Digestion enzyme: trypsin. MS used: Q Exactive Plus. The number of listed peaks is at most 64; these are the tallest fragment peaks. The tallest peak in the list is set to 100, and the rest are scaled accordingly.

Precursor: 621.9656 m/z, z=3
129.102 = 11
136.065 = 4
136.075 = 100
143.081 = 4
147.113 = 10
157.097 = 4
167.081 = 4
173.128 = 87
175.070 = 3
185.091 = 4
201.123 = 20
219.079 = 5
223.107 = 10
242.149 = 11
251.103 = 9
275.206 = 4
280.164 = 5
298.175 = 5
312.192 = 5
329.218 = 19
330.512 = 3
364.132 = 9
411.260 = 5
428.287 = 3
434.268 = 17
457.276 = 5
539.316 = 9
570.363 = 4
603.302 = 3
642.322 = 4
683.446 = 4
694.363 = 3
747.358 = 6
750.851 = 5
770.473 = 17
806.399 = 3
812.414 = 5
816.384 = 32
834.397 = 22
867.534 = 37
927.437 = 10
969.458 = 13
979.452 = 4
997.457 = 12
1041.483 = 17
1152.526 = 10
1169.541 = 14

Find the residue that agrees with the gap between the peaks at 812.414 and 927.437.
The step is 115.023; aspartate (D) has residue mass 115.027 and matches it.

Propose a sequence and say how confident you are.
  SLYSMIQNDTSGEYKK (prob. 0.99)

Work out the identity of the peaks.
immonium Y 136.075 | a2 173.128 | b2 201.123 | y9 1041.483 | y10 1169.541 | y1-H2O 129.102 | int. IQ 242.149 | y8 927.437 | int. YS-CO 223.107 | y1 147.113 | int. YS 251.103 | y7 812.414 | y13²⁺ 750.851 | int. SM 219.079 | y2 275.206

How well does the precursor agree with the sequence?
m/z calculated: 621.9646. Resulting error: +1.6 ppm.

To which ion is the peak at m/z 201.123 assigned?
The peak at m/z 201.123 belongs to b2, i.e. the first 2 residues (SL), charge 1+.